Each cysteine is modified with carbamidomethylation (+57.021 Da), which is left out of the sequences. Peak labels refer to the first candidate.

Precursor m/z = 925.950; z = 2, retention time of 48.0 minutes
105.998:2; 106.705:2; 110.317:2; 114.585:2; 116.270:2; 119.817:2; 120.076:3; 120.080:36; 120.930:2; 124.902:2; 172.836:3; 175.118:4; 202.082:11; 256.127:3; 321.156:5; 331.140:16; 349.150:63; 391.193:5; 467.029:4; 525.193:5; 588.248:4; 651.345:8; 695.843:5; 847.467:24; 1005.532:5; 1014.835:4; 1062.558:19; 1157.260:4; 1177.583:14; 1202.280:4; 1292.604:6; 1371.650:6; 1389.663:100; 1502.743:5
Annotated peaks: 120.08 -> imm. F, 175.12 -> y1, 202.08 -> b2, 256.13 -> int GTP, 321.16 -> a3, 331.14 -> b3-H2O, 349.15 -> b3, 391.19 -> y3, 651.35 -> y5, 847.47 -> y7, 1005.53 -> y9, 1062.56 -> y10, 1177.58 -> y11, 1292.60 -> y12, 1371.65 -> y13-H2O, 1389.66 -> y13, 1502.74 -> y14
Interpretation: NSFLPDDGGTPVFISER [very strong]
Modifications: none; Calculated monoisotopic mass: 1849.8846 Da; Share of listed intensity explained: 86%; Source protein: Ribonuclease R (rnr, A0A2A6ED55); Protein's organism: Prevotella intermedia; Neutral mass: 1849.885 Da

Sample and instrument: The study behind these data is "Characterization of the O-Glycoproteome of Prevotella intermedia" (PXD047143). The sample originates from Prevotella intermedia ATCC 25611 = DSM 20706. The sample: strain: ATCC 25611. Proteins were proteolysed with trypsin. For these measurements the instrument was Orbitrap Fusion Lumos.